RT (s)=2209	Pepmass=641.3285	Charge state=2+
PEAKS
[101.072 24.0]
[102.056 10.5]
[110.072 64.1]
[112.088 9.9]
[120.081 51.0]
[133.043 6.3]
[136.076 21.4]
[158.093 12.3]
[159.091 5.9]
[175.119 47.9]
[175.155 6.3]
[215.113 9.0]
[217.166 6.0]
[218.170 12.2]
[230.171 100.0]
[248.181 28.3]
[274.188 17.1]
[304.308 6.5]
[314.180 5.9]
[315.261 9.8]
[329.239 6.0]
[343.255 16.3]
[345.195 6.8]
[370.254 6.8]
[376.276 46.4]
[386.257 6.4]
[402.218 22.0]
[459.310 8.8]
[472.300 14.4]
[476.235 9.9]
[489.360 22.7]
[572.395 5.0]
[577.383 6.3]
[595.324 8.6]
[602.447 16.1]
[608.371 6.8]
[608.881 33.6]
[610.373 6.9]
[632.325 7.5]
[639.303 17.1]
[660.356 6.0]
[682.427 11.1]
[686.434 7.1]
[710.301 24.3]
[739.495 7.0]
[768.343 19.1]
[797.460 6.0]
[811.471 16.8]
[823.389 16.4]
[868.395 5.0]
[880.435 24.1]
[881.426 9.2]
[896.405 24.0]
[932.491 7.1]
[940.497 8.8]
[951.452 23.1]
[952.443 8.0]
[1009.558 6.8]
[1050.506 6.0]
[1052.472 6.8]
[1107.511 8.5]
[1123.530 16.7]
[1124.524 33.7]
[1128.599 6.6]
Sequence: no confident match
Precursor neutral mass: 1280.642 Da

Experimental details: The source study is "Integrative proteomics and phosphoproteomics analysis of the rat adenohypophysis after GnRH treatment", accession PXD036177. The specimen is from Rattus norvegicus. Sample conditions: material: adenohypophysis; multiplexed conditions: negative control and GnRH (gonadorelin) treated. The enzyme used for digestion was trypsin. Instrument = Q Exactive HF; fragmentation = HCD.